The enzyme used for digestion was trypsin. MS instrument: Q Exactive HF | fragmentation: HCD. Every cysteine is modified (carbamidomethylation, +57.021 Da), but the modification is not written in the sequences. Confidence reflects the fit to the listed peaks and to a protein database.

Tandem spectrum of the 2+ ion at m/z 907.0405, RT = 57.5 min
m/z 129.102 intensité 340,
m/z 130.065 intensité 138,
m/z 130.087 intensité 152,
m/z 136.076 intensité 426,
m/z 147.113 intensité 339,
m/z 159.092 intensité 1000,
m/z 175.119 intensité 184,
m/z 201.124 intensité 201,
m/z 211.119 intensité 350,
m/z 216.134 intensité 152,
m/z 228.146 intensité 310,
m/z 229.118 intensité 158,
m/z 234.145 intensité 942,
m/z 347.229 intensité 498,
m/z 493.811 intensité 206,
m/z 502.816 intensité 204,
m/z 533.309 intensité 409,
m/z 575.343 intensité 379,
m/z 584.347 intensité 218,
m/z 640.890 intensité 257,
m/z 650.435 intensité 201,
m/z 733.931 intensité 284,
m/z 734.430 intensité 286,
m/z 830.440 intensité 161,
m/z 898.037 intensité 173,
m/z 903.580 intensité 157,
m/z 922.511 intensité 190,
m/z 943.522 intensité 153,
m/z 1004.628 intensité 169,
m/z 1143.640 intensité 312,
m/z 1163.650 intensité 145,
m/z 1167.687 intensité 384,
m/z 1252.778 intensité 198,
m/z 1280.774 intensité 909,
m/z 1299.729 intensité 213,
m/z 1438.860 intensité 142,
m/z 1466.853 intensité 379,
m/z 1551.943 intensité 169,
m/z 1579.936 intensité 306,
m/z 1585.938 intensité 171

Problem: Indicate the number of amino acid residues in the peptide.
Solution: Residues: 16.

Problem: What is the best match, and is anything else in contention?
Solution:
* ARPVLIGPVTYLWLSK (99%)

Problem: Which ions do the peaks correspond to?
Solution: 129.102 y1-18, 130.087 y1-17, 136.076 immonium Y, 147.113 y1, 159.092 immonium W, 201.124 int(VT), 211.119 b2-17, 216.134 y2-18, 228.146 b2, 234.145 y2, 347.229 y3, 493.811 b10-18^2, 502.816 b10^2, 533.309 y4, 575.343 b11-18^2, 584.347 b11^2, 640.890 b12^2, 650.435 b6, 733.931 b13^2, 734.430 b13^2 13C, 898.037 p-18^2, 903.580 b9, 1004.628 b10, 1163.650 y10, 1167.687 b11, 1252.778 a12, 1280.774 b12, 1438.860 a13, 1466.853 b13, 1551.943 a14, 1579.936 b14, 1585.938 y14

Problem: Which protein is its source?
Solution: 5-methyltetrahydropteroyltriglutamate--homocysteine methyltransferase (metE, Q0K0V6), residues 152 to 167.